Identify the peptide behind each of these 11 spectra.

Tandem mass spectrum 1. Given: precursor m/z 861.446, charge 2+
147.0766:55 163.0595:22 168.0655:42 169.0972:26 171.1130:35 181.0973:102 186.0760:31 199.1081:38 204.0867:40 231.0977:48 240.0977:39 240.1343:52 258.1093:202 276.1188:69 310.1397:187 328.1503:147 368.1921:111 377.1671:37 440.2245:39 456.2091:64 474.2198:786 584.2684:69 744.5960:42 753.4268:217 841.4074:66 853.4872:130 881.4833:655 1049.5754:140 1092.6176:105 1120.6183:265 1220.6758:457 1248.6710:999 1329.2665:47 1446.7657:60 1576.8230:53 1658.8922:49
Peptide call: RGPEITVQPAAQPTEQ [0.99]
Modifications: none
Taxon: Mus musculus
Observed mass: 1720.877 Da
Peaks accounted for: 147.0766 = y1, 169.0972 = int(PA), 171.1130 = int(PT-CO), 181.0973 = int(PT-H2O), 199.1081 = int(PT), 231.0977 = int(TE), 240.1343 = int(PAA), 258.1093 = y2-H2O, 276.1188 = y2, 310.1397 = int(PTE-H2O), 328.1503 = int(PTE), 368.1921 = int(QPAA), 377.1671 = y3, 440.2245 = b4, 456.2091 = y4-H2O, 474.2198 = y4, 584.2684 = y5-H2O, 753.4268 = b7, 841.4074 = y8, 853.4872 = a8, 881.4833 = b8, 1049.5754 = b10, 1092.6176 = a11, 1120.6183 = b11, 1220.6758 = a12, 1248.6710 = b12, 1446.7657 = b14

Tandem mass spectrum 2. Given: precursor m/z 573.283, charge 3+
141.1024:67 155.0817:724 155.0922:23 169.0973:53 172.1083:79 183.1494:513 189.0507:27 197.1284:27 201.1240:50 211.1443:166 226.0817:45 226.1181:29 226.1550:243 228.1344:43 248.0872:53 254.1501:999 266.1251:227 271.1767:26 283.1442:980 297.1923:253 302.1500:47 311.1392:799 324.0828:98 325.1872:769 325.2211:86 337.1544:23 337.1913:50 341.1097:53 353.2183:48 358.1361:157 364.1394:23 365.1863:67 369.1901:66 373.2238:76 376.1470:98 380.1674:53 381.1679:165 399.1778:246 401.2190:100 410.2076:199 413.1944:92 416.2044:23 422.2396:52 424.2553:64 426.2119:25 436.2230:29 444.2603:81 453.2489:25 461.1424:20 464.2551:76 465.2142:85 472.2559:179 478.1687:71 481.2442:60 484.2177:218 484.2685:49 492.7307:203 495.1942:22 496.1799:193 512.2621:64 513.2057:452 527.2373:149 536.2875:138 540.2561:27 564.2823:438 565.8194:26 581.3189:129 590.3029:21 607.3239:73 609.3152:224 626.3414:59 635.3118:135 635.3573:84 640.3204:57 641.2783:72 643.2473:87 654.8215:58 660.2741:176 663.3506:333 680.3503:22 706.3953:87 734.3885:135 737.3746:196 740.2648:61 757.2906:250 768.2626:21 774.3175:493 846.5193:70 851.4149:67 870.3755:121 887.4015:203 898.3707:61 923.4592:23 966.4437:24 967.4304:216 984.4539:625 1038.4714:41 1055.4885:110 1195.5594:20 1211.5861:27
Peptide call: FYVPGVAPINFHQND [0.99]
Modifications: none
Taxon: Mus musculus
Observed mass: 1716.827 Da
Peaks accounted for: 141.1024 = int(AP-CO), 155.0817 = int(PG), 169.0973 = int(AP), 183.1494 = int(PI-CO), 197.1284 = int(VP), 211.1443 = int(PI), 228.1344 = int(IN), 248.0872 = y2, 254.1501 = int(VPG), 266.1251 = int(HQ), 283.1442 = a2, 311.1392 = b2, 325.1872 = int(PIN), 353.2183 = int(VPGV), 358.1361 = y3-H2O, 376.1470 = y3, 380.1674 = int(HQN), 399.1778 = int(NFH), 410.2076 = b3, 413.1944 = int(FHQ), 422.2396 = int(PGVAP), 472.2559 = int(PINF), 484.2177 = y8-NH3++, 492.7307 = y8++, 495.1942 = y4-H2O, 496.1799 = y4-NH3, 512.2621 = int(INFH), 513.2057 = y4, 527.2373 = int(NFHQ), 536.2875 = a5, 564.2823 = b5, 609.3152 = int(PINFH), 635.3573 = a6, 643.2473 = y5-NH3, 654.8215 = y12++, 660.2741 = y5, 663.3506 = b6, 706.3953 = a7, 734.3885 = b7, 737.3746 = int(PINFHQ), 757.2906 = y6-NH3, 774.3175 = y6, 870.3755 = y7-NH3, 887.4015 = y7, 966.4437 = y8-H2O, 967.4304 = y8-NH3, 984.4539 = y8, 1038.4714 = y9-NH3, 1055.4885 = y9, 1211.5861 = y11

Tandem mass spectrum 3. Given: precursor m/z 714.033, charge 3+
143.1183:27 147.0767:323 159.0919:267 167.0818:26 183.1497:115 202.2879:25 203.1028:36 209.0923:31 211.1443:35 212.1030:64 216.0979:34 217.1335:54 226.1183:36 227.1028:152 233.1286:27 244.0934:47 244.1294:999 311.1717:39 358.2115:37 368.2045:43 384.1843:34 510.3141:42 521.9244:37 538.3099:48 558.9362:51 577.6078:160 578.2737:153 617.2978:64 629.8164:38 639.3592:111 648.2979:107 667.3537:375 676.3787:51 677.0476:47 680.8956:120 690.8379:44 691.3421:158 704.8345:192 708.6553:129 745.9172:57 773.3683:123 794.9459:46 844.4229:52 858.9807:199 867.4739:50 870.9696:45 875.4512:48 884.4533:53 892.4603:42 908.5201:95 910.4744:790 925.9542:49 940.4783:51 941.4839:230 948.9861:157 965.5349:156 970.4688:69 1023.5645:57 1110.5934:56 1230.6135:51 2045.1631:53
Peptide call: FPLKEDNWSLPNRAVEPQ [0.90]
Modifications: none
Taxon: Mus musculus
Observed mass: 2139.077 Da
Peaks accounted for: 147.0767 = y1, 159.0919 = immonium W, 183.1497 = int(PL-CO), 211.1443 = int(PL), 212.1030 = int(PN), 217.1335 = a2, 226.1183 = y2-H2O, 227.1028 = y2-NH3, 244.1294 = y2, 358.2115 = b3, 368.2045 = int(PNR), 538.3099 = int(PNRAV), 667.3537 = int(PNRAVE), 844.4229 = b7, 875.4512 = b15-H2O++, 884.4533 = b15++, 892.4603 = y8-H2O, 910.4744 = y8, 940.4783 = b16-NH3++, 948.9861 = b16++, 1023.5645 = y9, 1110.5934 = y10, 1230.6135 = b10

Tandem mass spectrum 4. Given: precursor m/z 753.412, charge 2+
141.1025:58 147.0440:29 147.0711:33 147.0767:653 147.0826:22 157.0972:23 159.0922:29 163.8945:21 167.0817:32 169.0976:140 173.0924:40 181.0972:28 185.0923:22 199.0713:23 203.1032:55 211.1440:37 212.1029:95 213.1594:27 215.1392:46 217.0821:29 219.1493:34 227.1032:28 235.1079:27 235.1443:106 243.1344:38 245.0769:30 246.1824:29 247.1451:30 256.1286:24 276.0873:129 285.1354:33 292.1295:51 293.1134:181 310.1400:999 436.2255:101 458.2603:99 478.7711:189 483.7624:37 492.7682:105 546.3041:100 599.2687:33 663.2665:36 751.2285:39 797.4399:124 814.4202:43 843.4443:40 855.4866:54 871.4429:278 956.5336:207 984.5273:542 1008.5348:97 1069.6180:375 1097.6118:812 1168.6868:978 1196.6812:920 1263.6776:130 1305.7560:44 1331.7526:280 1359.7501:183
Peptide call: IEFRGPNGLLVYQ [0.99]
Modifications: none
Taxon: Mus musculus
Observed mass: 1504.809 Da
Peaks accounted for: 147.0767 = y1, 212.1029 = int(PN), 213.1594 = int(LV), 215.1392 = a2, 243.1344 = b2, 292.1295 = y2-H2O, 293.1134 = y2-NH3, 310.1400 = y2, 436.2255 = b8++, 483.7624 = b9-H2O++, 492.7682 = b9++, 546.3041 = b4, 814.4202 = b7, 843.4443 = a8, 871.4429 = b8, 956.5336 = a9, 984.5273 = b9, 1069.6180 = a10, 1097.6118 = b10, 1168.6868 = a11, 1196.6812 = b11, 1263.6776 = y11, 1331.7526 = a12, 1359.7501 = b12

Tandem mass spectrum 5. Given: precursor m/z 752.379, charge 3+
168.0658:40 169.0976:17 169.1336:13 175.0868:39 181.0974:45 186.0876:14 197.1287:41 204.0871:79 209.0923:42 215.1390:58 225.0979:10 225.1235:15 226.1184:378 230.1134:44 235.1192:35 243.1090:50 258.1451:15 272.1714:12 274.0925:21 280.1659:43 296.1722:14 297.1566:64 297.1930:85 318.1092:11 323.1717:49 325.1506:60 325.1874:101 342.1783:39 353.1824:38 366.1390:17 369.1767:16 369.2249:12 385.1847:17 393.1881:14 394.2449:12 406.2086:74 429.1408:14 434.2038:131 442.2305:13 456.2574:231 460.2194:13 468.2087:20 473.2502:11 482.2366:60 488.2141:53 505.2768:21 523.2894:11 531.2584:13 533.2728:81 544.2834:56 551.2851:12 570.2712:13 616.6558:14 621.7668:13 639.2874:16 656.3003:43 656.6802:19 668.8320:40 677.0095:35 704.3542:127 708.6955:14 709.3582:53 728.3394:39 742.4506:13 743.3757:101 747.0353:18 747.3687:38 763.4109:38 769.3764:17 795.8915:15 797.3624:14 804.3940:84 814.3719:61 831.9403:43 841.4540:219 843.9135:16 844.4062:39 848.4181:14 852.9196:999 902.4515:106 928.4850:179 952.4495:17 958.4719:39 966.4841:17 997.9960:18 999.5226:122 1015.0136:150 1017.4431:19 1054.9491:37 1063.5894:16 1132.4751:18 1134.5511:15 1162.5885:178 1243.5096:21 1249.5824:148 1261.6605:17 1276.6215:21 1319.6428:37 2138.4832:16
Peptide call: EPPQVPAEAPQPRASEDSPRP [0.90]
Modifications: none
Taxon: Mus musculus
Observed mass: 2254.115 Da
Peaks accounted for: 209.0923 = b2-H2O, 272.1714 = y2, 297.1566 = int(APQ), 323.1717 = int(PPQ), 325.1874 = int(PQV), 369.1767 = int(PAEA), 369.2249 = y3, 434.2038 = b4-H2O, 456.2574 = y4, 523.2894 = a5, 533.2728 = b5-H2O, 551.2851 = b5, 656.3003 = int(PRASED), 668.8320 = y12++, 677.0095 = y19+++, 704.3542 = y13++, 709.3582 = y20+++, 804.3940 = y15++, 843.9135 = y16-H2O++, 844.4062 = y16-NH3++, 848.4181 = b8, 852.9196 = y16++, 902.4515 = y17++, 966.4841 = y18++, 1015.0136 = y19++, 1319.6428 = y12-NH3

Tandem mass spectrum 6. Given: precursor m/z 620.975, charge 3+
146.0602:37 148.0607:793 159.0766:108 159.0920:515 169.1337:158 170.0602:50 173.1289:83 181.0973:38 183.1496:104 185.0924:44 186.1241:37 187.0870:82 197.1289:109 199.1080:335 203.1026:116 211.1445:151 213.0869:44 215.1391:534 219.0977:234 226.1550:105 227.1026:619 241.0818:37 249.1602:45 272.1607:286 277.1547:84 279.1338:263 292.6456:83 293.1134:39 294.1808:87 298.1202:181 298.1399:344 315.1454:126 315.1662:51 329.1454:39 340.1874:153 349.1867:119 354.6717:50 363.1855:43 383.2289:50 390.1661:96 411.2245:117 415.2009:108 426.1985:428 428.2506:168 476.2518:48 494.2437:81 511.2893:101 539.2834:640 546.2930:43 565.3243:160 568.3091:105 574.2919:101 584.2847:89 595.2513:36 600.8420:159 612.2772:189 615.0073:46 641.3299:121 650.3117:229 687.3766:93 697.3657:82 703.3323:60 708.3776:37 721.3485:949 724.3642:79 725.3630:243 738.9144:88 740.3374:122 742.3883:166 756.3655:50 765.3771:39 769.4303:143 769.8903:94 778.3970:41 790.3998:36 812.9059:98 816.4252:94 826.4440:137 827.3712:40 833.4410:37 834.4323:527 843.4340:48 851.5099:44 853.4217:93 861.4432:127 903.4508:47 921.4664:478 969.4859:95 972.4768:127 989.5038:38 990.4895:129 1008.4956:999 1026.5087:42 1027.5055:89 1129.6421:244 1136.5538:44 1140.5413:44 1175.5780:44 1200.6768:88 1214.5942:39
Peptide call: IPEAQWQSSLARTSSAE [0.99]
Modifications: none
Taxon: Mus musculus
Observed mass: 1859.903 Da
Peaks accounted for: 148.0607 = y1, 159.0766 = int(SA), 159.0920 = immonium W, 183.1496 = a2, 199.1080 = int(PE-CO), 211.1445 = b2, 219.0977 = y2, 227.1026 = int(PE), 272.1607 = int(SLA), 298.1399 = int(PEA), 315.1454 = int(QW), 329.1454 = int(EAQ), 340.1874 = b3, 383.2289 = a4, 411.2245 = b4, 426.1985 = int(PEAQ), 511.2893 = a5, 539.2834 = b5, 612.2772 = int(PEAQW), 650.3117 = y6, 697.3657 = a6, 703.3323 = y7-H2O, 721.3485 = y7, 725.3630 = b6, 740.3374 = int(PEAQWQ), 769.8903 = b14-NH3++, 778.3970 = b14++, 812.9059 = b15-H2O++, 816.4252 = y8-H2O, 834.4323 = y8, 853.4217 = b7, 903.4508 = y9-H2O, 921.4664 = y9, 990.4895 = y10-H2O, 1008.4956 = y10, 1136.5538 = y11

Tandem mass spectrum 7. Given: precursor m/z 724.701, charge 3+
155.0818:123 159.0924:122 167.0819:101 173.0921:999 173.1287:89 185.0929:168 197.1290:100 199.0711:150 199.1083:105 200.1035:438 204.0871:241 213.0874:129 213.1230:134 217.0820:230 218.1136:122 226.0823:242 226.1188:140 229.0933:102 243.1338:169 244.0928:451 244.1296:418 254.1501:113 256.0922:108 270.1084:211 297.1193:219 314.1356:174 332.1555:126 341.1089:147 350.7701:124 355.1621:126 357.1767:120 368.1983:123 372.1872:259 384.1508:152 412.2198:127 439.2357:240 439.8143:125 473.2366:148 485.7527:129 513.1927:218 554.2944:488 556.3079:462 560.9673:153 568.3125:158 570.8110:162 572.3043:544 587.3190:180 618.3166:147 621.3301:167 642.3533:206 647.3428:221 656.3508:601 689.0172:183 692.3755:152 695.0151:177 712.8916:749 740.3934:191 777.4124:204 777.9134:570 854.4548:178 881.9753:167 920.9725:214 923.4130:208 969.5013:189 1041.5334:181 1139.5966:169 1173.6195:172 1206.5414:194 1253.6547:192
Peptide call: GADKTVKGPDGLTALEATDNQA [0.99]
Modifications: none
Taxon: Mus musculus
Observed mass: 2171.081 Da
Peaks accounted for: 200.1035 = y2-H2O, 218.1136 = y2, 226.0823 = b3-H2O, 244.0928 = b3, 270.1084 = int(GPD), 332.1555 = y3, 355.1621 = b4-NH3, 372.1872 = b4, 473.2366 = b5, 554.2944 = b6-H2O, 572.3043 = b6, 647.3428 = b14-H2O++, 656.3508 = b14++, 712.8916 = b15++, 740.3934 = b8-NH3, 777.4124 = b16++, 854.4548 = b18-H2O++, 920.9725 = b19++, 969.5013 = b10, 1139.5966 = b12

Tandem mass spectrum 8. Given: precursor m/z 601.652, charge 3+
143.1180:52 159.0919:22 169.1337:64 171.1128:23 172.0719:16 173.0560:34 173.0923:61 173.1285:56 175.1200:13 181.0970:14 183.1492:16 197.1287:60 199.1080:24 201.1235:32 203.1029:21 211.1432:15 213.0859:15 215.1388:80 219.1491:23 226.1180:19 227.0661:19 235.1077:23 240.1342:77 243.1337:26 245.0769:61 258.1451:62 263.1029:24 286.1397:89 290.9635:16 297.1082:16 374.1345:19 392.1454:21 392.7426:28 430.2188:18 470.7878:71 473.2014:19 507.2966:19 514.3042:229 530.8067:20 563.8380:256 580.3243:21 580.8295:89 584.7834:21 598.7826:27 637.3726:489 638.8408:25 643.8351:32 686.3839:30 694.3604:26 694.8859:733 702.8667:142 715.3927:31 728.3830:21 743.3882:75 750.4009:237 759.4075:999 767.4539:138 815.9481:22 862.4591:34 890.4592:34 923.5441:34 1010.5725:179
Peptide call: DGIEDFVSGVPRAARTL [0.99]
Modifications: none
Taxon: Mus musculus
Observed mass: 1801.934 Da
Peaks accounted for: 143.1180 = int(GI-CO), 169.1337 = int(VP-CO), 171.1128 = int(GI), 173.0560 = b2, 197.1287 = int(VP), 215.1388 = y2-H2O, 227.0661 = int(ED-H2O), 235.1077 = int(DF-CO), 243.1337 = int(IE), 245.0769 = int(ED), 258.1451 = a3, 263.1029 = int(DF), 286.1397 = b3, 374.1345 = int(EDF-H2O), 392.1454 = int(EDF), 392.7426 = y7++, 470.7878 = y9++, 514.3042 = y10++, 563.8380 = y11++, 637.3726 = y12++, 694.8859 = y13++, 750.4009 = y14-H2O++, 759.4075 = y14++, 767.4539 = y7-NH3, 815.9481 = y15++, 923.5441 = y9-NH3, 1010.5725 = y10-NH3

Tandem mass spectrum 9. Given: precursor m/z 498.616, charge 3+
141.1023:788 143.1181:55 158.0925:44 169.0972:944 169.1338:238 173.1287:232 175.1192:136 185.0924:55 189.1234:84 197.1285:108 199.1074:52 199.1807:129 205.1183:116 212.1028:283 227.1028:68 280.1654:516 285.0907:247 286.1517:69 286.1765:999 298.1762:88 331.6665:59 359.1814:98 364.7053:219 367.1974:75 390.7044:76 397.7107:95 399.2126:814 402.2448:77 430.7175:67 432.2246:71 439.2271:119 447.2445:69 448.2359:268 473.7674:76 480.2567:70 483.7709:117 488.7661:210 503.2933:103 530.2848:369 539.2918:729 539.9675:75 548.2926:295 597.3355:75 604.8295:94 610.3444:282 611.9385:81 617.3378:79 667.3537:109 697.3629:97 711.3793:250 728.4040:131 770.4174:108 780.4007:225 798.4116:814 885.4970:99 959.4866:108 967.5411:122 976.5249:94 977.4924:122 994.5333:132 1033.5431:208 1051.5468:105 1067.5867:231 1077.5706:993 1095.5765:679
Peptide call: TPERLNSPVTIPAV [0.99]
Modifications: none
Taxon: Mus musculus
Observed mass: 1492.826 Da
Peaks accounted for: 141.1023 = int(PA-CO), 169.0972 = int(PA), 169.1338 = int(PV-CO), 185.0924 = int(SP), 189.1234 = y2, 197.1285 = int(PV), 199.1074 = b2, 227.1028 = int(PE), 280.1654 = int(PVT-H2O), 286.1517 = int(ER), 286.1765 = y3, 298.1762 = int(PVT), 390.7044 = b7-H2O++, 439.2271 = b8-H2O++, 448.2359 = b8++, 488.7661 = b9-H2O++, 539.2918 = b10-H2O++, 548.2926 = b10++, 597.3355 = b5, 604.8295 = b11++, 697.3629 = int(PERLNS), 711.3793 = b6, 770.4174 = a7, 780.4007 = b7-H2O, 798.4116 = b7, 976.5249 = b9-H2O, 994.5333 = b9, 1067.5867 = a10, 1077.5706 = b10-H2O, 1095.5765 = b10

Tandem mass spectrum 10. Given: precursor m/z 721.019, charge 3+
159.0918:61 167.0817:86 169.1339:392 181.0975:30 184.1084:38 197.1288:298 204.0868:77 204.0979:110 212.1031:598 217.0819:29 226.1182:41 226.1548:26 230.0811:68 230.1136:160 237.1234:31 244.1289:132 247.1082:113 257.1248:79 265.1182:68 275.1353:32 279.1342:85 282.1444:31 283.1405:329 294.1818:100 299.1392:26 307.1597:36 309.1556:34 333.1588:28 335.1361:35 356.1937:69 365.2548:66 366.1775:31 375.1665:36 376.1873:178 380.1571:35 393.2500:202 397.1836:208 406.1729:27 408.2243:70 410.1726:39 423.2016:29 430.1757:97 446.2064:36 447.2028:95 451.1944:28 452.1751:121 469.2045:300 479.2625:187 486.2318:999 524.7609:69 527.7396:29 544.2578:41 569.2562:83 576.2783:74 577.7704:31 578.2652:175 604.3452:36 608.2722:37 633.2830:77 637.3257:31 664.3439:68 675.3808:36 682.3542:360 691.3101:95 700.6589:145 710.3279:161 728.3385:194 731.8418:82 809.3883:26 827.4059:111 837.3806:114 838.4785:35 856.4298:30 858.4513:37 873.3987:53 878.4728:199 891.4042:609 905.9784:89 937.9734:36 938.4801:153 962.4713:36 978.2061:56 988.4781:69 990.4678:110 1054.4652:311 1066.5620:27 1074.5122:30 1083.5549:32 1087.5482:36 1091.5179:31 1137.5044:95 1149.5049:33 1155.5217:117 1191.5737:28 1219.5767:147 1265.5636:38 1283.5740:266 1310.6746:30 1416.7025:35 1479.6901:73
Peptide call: KGM[+15.9949]NPPSYYTQPVPVPNANA [0.99]
Modifications: oxidation on M3
Taxon: Mus musculus
Observed mass: 2160.035 Da
Peaks accounted for: 167.0817 = b3++, 169.1339 = int(PV-CO), 184.1084 = int(NP-CO), 197.1288 = int(PV), 204.0979 = y2, 212.1031 = int(NP), 226.1182 = int(QP), 230.1136 = int(TQ), 237.1234 = int(YT-CO), 247.1082 = int(YT-H2O), 257.1248 = y3-H2O, 265.1182 = int(YT), 275.1353 = y3, 282.1444 = int(PPS), 283.1405 = int(PNA), 294.1818 = int(PVP), 309.1556 = int(NPP), 333.1588 = b3, 393.2500 = int(PVPV), 397.1836 = int(PNAN), 408.2243 = int(PVPN), 430.1757 = b4-NH3, 446.2064 = b8++, 447.2028 = b4, 469.2045 = y5-NH3, 479.2625 = int(PVPNA), 486.2318 = y5, 527.7396 = b9++, 544.2578 = b5, 569.2562 = b10-H2O++, 578.2652 = b10++, 604.3452 = int(PVPVPN), 608.2722 = int(PPSYY), 633.2830 = b11-H2O++, 664.3439 = b7-CH4SO, 682.3542 = y7, 710.3279 = b7-H2O, 728.3385 = b7, 731.8418 = b13-NH3++, 827.4059 = b8-CH4SO, 873.3987 = b8-H2O, 878.4728 = y9, 891.4042 = b8, 990.4678 = b9-CH4SO, 1054.4652 = b9, 1091.5179 = b10-CH4SO, 1137.5044 = b10-H2O, 1155.5217 = b10, 1219.5767 = b11-CH4SO, 1265.5636 = b11-H2O, 1283.5740 = b11, 1479.6901 = b13

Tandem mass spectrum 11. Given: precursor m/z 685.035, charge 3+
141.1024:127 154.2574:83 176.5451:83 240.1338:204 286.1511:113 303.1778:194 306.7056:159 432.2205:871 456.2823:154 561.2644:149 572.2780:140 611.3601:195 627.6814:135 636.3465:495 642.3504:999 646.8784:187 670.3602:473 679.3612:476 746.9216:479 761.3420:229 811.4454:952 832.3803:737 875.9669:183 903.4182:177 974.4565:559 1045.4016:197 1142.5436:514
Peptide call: GAKRRAVATPAAAAAEEERQ [0.90]
Modifications: none
Taxon: Mus musculus
Observed mass: 2052.083 Da
Peaks accounted for: 240.1338 = b3-NH3, 286.1511 = y2-NH3, 303.1778 = y2, 432.2205 = y3, 456.2823 = b9++, 561.2644 = y4, 611.3601 = b13++, 642.3504 = y18+++, 646.8784 = b14++, 679.3612 = p-NH3+++, 746.9216 = b16++, 761.3420 = y6, 811.4454 = b17++, 832.3803 = y7, 875.9669 = b18++, 903.4182 = y8, 974.4565 = y9, 1142.5436 = y11

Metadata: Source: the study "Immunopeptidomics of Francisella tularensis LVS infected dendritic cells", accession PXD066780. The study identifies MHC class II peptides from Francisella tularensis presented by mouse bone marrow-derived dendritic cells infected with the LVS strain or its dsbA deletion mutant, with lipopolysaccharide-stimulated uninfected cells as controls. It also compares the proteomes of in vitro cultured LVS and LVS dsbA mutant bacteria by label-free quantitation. Data were acquired on peptides that had not been treated with a protease. The instrument in this experiment was Q Exactive.